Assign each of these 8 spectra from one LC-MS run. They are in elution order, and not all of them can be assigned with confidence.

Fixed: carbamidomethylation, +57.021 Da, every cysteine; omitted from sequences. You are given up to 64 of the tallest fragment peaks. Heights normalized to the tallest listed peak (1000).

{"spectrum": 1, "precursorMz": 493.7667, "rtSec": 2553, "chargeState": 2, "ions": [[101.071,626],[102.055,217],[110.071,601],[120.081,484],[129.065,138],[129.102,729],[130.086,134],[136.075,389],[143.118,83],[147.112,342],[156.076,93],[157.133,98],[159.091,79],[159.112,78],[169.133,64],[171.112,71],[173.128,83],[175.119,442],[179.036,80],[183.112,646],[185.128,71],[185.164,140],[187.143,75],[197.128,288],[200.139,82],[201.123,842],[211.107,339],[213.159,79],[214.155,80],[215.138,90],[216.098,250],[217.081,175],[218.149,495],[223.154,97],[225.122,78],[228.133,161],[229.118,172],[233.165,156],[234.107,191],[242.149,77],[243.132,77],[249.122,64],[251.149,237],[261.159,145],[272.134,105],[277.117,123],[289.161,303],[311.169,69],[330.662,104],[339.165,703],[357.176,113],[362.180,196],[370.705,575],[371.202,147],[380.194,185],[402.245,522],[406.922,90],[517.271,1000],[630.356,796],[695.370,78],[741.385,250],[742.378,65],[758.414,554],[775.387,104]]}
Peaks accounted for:
147.112  y1 +K
517.271  y4 +QQN
630.356  y5 +L
758.414  y6 +Q
229.118  b2 +EV
357.176  b3 +Q
129.102  y1-18
130.086  y1-17
371.202  y3-18
741.385  y6-17
211.107  b2-18
339.165  b3-18
102.055  a1
201.123  a2
101.071  immonium Q
Potential peptides:
1) EVQLQQNK (high, 99%)
Calculated mass: 985.5193 Da
Protein's organism: Homo sapiens
Order taken from the database: E1-V2, Q5-N7

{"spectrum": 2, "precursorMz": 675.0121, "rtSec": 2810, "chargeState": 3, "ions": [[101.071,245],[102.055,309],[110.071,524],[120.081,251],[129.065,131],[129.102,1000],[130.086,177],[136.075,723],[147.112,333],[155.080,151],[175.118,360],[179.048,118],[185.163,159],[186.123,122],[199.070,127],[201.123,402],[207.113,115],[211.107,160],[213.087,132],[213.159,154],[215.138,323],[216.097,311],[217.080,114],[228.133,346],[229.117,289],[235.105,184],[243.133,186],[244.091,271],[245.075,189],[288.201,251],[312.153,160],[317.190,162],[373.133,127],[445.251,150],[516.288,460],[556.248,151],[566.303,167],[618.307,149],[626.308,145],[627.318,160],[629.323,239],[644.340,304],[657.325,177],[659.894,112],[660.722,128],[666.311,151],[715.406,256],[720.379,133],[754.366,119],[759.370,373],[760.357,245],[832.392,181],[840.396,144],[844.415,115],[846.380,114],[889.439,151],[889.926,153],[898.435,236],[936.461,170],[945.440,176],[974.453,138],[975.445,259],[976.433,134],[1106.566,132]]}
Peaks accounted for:
175.118  y1 +R
317.190  y3 +AA
445.251  y4 +Q
516.288  y5 +A
644.340  y6 +Q
759.370  y7 +D
974.453  y9 +SQ
898.435  y16^2
228.133  b2 +VQ
936.461  b8
754.366  b13^2
889.439  b16^2 +AQA
627.318  y6-17
889.926  y16-17^2
211.107  b2-17
101.071  immonium Q
102.055  immonium E
110.071  immonium H
Potential peptides:
1) VQEQ[Deamidated]VHTLLSQDQAQAAR (medium, 70%)
2) VQEQVHTLLSQ[Deamidated]DQAQAAR (very low, 20%)
Too few site-determining ions to place the modification firmly.
Protein's organism: Homo sapiens

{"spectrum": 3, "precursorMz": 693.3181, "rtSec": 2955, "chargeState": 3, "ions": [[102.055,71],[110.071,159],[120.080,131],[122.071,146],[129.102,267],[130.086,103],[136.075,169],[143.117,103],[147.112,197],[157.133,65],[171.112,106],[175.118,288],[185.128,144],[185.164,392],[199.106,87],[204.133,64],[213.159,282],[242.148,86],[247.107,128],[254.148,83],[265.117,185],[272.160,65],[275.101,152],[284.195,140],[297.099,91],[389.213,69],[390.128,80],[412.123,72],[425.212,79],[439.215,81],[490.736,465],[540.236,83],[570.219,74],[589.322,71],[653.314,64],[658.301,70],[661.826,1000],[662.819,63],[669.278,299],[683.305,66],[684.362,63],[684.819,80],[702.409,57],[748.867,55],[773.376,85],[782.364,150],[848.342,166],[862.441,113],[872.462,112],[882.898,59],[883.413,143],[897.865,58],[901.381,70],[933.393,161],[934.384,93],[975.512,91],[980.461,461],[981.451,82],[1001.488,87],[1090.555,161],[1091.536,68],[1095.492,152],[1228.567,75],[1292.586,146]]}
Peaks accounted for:
147.112  y1 +K
439.215  y3 +YE
848.342  y13^2
897.865  y14^2 +V
933.393  y15^2 +A
213.159  b2 +VL
284.195  b3 +A
129.102  y1-18
130.086  y1-17
980.461  b9-18
981.451  b9-17
185.164  a2
102.055  immonium E
110.071  immonium H
136.075  immonium Y
Potential peptides:
1) VLAVN[Deamidated]QENEHLM[Oxidation]EDYEK (very low, 30%)
2) VLAVNQ[Deamidated]ENEHLM[Oxidation]EDYEK (very low, 30%)
3) VLAVNQEN[Deamidated]EHLM[Oxidation]EDYEK (very low, 20%)
4) anything else (very low, 20%)
Too few site-determining ions to place the modification firmly.

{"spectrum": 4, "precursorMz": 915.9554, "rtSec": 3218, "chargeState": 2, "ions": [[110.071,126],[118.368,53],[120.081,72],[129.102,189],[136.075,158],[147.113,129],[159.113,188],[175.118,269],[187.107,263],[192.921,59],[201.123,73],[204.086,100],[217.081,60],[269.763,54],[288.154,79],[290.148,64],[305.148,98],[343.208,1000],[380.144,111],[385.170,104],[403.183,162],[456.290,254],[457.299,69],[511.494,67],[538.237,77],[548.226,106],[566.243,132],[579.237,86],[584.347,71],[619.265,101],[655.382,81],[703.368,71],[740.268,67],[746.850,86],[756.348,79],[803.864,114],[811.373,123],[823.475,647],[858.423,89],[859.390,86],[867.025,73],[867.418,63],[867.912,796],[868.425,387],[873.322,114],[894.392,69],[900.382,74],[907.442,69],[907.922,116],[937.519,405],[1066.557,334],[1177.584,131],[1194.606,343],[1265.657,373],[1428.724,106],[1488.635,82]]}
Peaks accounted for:
175.118  y1 +R
343.208  y3 +PA
456.290  y4 +I
584.347  y5 +Q
655.382  y6 +A
823.475  y8 +PA
937.519  y9 +N
1066.557  y10 +Q[Deamidated]
1194.606  y11 +Q
1265.657  y12 +A
1428.724  y13 +Y
187.107  b2 +SV
288.154  b3 +T
403.183  b4 +D
566.243  b5 +Y
894.392  b8 +AQQ[Deamidated]
1177.584  y11-17
385.170  b4-18
548.226  b5-18
619.265  b6-18
159.113  a2
907.442  p-17^2
201.123  internal VT
217.081  internal TD
380.144  internal TDY
136.075  immonium Y
Potential peptides:
1) SVTDYAQQ[Deamidated]NPAAQIPAR (high, 99%)
Calculated mass: 1829.8908 Da
Protein's organism: Homo sapiens
Order taken from the database: S1-V2, P10-A11, P15-A16

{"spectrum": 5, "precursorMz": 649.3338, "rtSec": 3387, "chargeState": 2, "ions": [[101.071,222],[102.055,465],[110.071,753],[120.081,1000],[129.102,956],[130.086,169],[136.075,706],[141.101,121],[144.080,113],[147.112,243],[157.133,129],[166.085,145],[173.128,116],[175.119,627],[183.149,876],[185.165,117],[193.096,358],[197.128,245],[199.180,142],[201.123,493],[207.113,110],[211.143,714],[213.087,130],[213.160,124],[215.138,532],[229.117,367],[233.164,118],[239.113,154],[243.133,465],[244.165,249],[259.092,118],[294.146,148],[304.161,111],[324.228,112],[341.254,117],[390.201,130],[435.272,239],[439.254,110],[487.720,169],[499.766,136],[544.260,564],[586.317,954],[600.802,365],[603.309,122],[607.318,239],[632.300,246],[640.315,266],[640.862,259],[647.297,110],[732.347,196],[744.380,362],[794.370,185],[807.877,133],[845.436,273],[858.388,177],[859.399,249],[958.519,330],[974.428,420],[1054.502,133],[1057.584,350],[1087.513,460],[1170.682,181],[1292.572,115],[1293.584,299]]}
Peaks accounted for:
175.119  y1 +R
435.272  y3 +FI
607.318  y5 +GD
304.161  y5^2
744.380  y6 +H
859.399  y7 +D
974.428  y8 +D
487.720  y8^2
1087.513  y9 +L
544.260  y9^2
600.802  y10^2 +L
211.143  b2 +PL
324.228  b3 +L
439.254  b4 +D
183.149  a2
110.071  immonium H
120.081  immonium F
Potential peptides:
1) PLLDDHGDFIR (high, 99%)
Calculated mass: 1296.6463 Da
Protein's organism: Homo sapiens
Order taken from the database: G7-D8, F9-I10

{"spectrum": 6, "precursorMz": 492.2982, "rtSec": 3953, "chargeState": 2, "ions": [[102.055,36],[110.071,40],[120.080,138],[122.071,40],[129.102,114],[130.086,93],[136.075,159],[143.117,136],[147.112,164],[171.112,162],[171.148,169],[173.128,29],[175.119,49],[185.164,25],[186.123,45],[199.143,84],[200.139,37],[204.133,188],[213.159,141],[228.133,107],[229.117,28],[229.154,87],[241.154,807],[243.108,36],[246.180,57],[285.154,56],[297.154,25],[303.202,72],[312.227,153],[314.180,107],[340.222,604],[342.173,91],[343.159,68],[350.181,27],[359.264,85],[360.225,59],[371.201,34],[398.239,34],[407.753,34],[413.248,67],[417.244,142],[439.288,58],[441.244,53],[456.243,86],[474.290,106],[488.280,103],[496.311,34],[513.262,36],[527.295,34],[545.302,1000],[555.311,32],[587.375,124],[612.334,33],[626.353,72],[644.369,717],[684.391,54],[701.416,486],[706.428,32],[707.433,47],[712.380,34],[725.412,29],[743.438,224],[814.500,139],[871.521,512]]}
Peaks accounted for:
147.112  y1 +K
204.133  y2 +G
303.202  y3 +V
360.225  y4 +G
417.244  y5 +G
488.280  y6 +A
545.302  y7 +G
644.369  y8 +V
743.438  y9 +V
241.154  b2 +[Formyl]-LV
340.222  b3 +V
439.288  b4 +V
496.311  b5 +G
129.102  y1-18
130.086  y1-17
186.123  y2-18
213.159  a2
312.227  a3
171.148  internal VV-28
199.143  internal VV
228.133  internal VGA
243.108  internal GAGG
285.154  internal VGAG
Potential peptides:
1) [Formyl]-LVVVGAGGVGK (fairly high, 90%)
Calculated mass: 982.5811 Da
Order taken from the database: L1-V2

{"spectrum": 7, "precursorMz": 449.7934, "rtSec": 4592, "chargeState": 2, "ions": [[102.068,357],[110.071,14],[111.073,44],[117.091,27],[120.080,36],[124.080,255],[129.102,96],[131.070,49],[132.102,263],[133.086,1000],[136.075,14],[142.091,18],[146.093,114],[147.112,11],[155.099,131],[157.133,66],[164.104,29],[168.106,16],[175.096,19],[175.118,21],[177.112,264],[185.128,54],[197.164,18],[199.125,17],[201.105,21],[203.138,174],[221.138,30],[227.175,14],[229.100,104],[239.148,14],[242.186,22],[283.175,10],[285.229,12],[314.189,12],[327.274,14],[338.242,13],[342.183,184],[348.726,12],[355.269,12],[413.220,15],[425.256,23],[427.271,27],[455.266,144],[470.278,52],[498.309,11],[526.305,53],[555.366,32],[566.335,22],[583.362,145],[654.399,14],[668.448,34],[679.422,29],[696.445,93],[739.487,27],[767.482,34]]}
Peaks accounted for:
132.102  y1 +L
203.138  y2 +A
242.186  b2 +KL
470.278  b4 +PM
583.362  b5 +I
696.445  b6 +L
348.726  b6^2
767.482  b7 +A
185.128  y2-18
566.335  b5-17
679.422  b6-17
555.366  a5
668.448  a6
739.487  a7
Potential peptides:
1) KLPMILAL (high, 98%)
Calculated mass: 897.5721 Da
Order taken from the database: K1-L2, P3-M4

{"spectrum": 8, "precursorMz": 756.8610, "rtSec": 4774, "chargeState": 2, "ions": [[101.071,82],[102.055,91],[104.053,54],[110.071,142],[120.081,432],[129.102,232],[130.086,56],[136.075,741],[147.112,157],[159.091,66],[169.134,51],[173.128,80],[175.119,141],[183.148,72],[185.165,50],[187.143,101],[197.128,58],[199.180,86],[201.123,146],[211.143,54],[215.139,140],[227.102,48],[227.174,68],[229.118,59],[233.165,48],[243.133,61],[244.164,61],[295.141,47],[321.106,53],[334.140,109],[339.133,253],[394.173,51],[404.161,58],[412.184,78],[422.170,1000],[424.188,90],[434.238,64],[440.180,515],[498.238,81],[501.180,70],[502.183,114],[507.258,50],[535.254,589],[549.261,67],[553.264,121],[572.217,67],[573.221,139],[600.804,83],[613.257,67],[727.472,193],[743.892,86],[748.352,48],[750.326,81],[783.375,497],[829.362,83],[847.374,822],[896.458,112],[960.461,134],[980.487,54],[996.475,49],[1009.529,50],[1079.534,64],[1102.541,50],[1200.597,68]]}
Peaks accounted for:
147.112  y1 +K
498.238  y4 +FGM[Oxidation]
613.257  y5 +D
750.326  y6 +H
847.374  y7 +P
424.188  y7^2
960.461  y8 +I
339.133  b2 +[Formyl]-FY
440.180  b3 +T
553.264  b4 +L
129.102  y1-18
130.086  y1-17
334.140  y3-17
434.238  y4-64
783.375  y7-64
829.362  y7-18
896.458  y8-64
422.170  b3-18
535.254  b4-18
412.184  a3
748.352  p-17^2
183.148  internal IP-28
187.143  internal TL-28
197.128  internal TL-18
199.180  internal LI-28
211.143  internal IP
215.139  internal TL
227.174  internal LI
104.053  immonium M
110.071  immonium H
120.081  immonium F
136.075  immonium Y
Potential peptides:
1) [Formyl]-FYTLIPHDFGM[Oxidation]K (fairly high, 90%)
Calculated mass: 1511.7119 Da
Protein's organism: Homo sapiens
Order taken from the database: F1-Y2, F9-M11

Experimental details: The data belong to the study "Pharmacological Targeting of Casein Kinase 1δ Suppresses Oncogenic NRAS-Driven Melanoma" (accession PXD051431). The analysed material came from Homo sapiens. Sample details: material: cells; treatment: bait: FLAG-S-USP46; extract: tandem affinity purification (anti-FLAG then S-protein). The enzyme used for digestion was trypsin. Recorded with HCD fragmentation (instrument: Q Exactive).